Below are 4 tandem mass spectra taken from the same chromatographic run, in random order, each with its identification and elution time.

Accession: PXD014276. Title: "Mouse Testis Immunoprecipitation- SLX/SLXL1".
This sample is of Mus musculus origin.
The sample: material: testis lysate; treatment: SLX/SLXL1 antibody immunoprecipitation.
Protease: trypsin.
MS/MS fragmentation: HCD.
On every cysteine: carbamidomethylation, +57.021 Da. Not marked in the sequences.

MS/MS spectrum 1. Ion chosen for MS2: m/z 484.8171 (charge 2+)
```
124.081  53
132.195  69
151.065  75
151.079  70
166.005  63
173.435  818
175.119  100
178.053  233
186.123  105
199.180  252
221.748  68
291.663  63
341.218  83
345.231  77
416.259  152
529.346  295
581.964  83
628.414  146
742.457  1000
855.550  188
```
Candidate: IINVLAAVR - near certain
Identified fragments: y_7 (742.457) | y_5 (529.346) | a_2 (199.180) | y_8 (855.550) | y_4 (416.259) | y_6 (628.414) | y_1 (175.119) | b_3 (341.218)
RT (min): 100.7

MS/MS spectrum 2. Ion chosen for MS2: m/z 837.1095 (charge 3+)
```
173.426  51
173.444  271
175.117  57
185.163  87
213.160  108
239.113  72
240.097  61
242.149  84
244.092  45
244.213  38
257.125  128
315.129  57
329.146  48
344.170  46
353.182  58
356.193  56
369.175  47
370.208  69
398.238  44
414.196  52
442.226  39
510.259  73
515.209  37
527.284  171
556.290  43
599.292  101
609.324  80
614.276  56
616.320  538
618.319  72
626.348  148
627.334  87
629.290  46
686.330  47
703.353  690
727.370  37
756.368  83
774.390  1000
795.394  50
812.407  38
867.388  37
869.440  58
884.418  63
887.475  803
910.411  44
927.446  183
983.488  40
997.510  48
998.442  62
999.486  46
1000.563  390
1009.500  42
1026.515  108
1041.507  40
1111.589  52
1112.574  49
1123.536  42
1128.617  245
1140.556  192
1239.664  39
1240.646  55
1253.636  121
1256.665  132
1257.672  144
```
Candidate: VLANEVGEDVNIQQLLASPGTWR - near certain
Identified fragments: y_7 (774.390) | y_8 (887.475) | y_6 (703.353) | y_5 (616.320) | y_9 (1000.563) | y_10 (1128.617) | b_11 (1140.556) | b_9 (927.446) | b_5 (527.284) | b_6 (626.348) | y_11 M+1 (1257.672) | y_11 (1256.665) | internal-QQ (257.125) | b_12 (1253.636) | b_2 (213.160) | b_10 (1026.515) | y_5-NH3 (599.292) | a_2 (185.163) | internal-IQ (242.149) | y_7-H2O (756.368) | b_6-NH3 (609.324) | b_5-NH3 (510.259) | internal-IQQ (370.208) | internal-ANE (315.129) | y_1 (175.117) | internal-NIQ (356.193) | internal-ANEV (414.196) | y_10-NH3 (1111.589) | b_8-NH3 (795.394) | internal-DVN (329.146) | y_6-NH3 (686.330) | y_2-NH3 (344.170) | internal-NE (244.092) | b_9-NH3 (910.411) | b_4 (398.238) | y_10-NH3^2 (556.290) | b_11-NH3 (1123.536) | y_11-NH3 (1239.664) | b_8 (812.407)
RT (min): 137.0

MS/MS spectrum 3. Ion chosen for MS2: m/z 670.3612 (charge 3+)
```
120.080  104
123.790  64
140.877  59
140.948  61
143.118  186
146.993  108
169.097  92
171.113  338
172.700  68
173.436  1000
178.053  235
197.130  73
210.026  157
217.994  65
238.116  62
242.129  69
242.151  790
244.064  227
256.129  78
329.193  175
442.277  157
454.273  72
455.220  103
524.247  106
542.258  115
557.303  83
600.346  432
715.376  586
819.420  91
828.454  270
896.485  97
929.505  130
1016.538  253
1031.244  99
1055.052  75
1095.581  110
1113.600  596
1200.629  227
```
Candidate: GLALPASAQSPSTLDSALGPR - near certain
Identified fragments: b_3 (242.151) | y_11 (1113.600) | y_7 (715.376) | y_6 (600.346) | b_2 (171.113) | y_8 (828.454) | y_10 (1016.538) | y_12 (1200.629) | a_2 (143.118) | y_3 (329.193) | y_4 (442.277) | y_9 (929.505) | internal-PASAQS (542.258) | y_11-H2O (1095.581) | b_10 (896.485) | internal-PA (169.097) | y_17-NH3^2 (819.420) | y_11^2 (557.303) | internal-PAS (256.129)
RT (min): 111.2

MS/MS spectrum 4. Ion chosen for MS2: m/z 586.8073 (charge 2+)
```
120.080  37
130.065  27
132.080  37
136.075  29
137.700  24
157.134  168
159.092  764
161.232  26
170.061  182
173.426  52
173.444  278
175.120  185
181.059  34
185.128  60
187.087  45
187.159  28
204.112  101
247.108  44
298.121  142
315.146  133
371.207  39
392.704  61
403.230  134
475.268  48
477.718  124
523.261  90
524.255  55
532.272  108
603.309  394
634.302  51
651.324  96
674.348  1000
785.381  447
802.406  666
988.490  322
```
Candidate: ALWQAAEVER - near certain
Identified fragments: y_6 (674.348) | immonium W (159.092) | y_7 (802.406) | y_7-NH3 (785.381) | y_5 (603.309) | y_8 (988.490) | y_1 (175.120) | a_2 (157.134) | y_3 (403.230) | internal-WQ (315.146) | y_4 (532.272) | y_7-H2O^2 (392.704) | b_2 (185.128) | b_3 (371.207)
RT (min): 81.4